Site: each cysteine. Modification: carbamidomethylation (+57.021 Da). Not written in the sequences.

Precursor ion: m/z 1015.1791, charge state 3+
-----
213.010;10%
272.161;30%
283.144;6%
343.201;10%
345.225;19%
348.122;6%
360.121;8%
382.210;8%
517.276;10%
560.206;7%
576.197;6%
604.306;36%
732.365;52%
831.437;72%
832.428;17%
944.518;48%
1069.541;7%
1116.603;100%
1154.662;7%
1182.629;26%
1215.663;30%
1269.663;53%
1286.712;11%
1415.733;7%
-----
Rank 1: TVAAGPGPDRFLSPDM(ox)EAVTALVQSGDVAR
Est. probability: 99%
Elemental formula: C130H211N37O45S | Share of listed intensity explained: 91% | Backbone bonds with an ion: 14 of 29 | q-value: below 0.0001 | Measured neutral mass: 3042.515 Da | Residues whose order the peaks leave open: T1-A3, G5-F11, P14-E17, T20-A21, G26-D27, V28-R30
What each peak is: y11 = 1116.603 | y8 = 831.437 | b13 = 1269.663 | y7 = 732.365 | y9 = 944.518 | y6 = 604.306 | y12 = 1215.663 | b3 = 272.161 | b12 = 1182.629 | y3 = 345.225 | y13 = 1286.712 | y5 = 517.276 | b4 = 343.201 | b5-H2O = 382.210 | int(PDM(ox)) = 360.121 | b11 = 1069.541 | int(PDM(ox)EA) = 560.206 | int(M(ox)EA) = 348.122

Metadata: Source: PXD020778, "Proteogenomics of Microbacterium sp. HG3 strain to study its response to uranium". Sample source (organism): Microbacterium sp. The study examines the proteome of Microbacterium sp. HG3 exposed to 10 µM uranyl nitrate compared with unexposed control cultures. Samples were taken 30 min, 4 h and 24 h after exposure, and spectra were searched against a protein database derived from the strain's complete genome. Experimental condition: strain: HG3. Protease used: trypsin. For these measurements the instrument was Q Exactive HF.